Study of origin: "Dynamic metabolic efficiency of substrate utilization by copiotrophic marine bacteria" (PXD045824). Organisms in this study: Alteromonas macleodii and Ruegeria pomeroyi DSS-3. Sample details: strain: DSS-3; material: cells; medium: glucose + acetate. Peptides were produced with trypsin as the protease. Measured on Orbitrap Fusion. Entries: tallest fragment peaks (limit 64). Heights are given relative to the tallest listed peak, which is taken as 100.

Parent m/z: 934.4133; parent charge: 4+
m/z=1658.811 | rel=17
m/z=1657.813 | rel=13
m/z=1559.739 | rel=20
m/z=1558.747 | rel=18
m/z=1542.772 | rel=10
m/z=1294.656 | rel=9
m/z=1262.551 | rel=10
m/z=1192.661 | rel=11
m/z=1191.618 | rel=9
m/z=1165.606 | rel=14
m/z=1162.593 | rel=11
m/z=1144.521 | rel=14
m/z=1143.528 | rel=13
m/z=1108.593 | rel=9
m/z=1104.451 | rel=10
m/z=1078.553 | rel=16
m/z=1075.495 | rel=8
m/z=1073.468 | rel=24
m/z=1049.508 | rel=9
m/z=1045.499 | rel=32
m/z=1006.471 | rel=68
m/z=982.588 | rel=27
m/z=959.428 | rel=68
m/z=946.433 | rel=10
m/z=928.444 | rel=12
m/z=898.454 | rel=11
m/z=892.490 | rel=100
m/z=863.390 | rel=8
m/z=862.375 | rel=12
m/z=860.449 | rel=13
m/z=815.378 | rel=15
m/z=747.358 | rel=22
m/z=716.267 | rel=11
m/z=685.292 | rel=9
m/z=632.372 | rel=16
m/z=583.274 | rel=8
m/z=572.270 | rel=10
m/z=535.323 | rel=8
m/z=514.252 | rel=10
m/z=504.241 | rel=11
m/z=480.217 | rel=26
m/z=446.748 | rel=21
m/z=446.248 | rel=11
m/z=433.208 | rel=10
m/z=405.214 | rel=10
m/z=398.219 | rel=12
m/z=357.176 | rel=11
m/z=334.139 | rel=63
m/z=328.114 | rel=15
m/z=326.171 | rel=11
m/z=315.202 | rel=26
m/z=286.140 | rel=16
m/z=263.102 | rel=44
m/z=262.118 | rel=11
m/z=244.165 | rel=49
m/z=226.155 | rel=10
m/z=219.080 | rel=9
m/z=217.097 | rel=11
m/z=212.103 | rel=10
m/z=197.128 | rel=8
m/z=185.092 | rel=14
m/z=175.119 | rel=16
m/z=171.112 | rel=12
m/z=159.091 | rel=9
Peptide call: FDAVASGVTTTYAC[Carbamidomethyl]EVPRGDGSDGTFNPDDWMAPK
Assignment confidence: 90%
Mods: carbamidomethylation on C14 | Molecular formula: C161H236N42O57S2 | Calculated monoisotopic mass: 3733.6301 Da | Bonds covered: 9 of 34 | Neutral mass: 3733.624 Da | Residues the ladder does not order: F1-D2, S6-F26, D29-M32, P34-K35
Fragment annotation:
- 959.43: y8+
- 334.14: b3+
- 244.17: y2+
- 263.10: b2+
- 315.20: y3+
- 480.22: y8++
- 1073.47: y9+
- 286.14: int. DAV
- 328.11: int. PDD
- 862.38: y7+
- 716.27: int. PDDWMA
- 504.24: b5+
- 326.17: int. EVP
- 357.18: int. DAVA
- 433.21: b4+
- 226.16: y2-H2O+
- 405.21: a4+
- 159.09: W immonium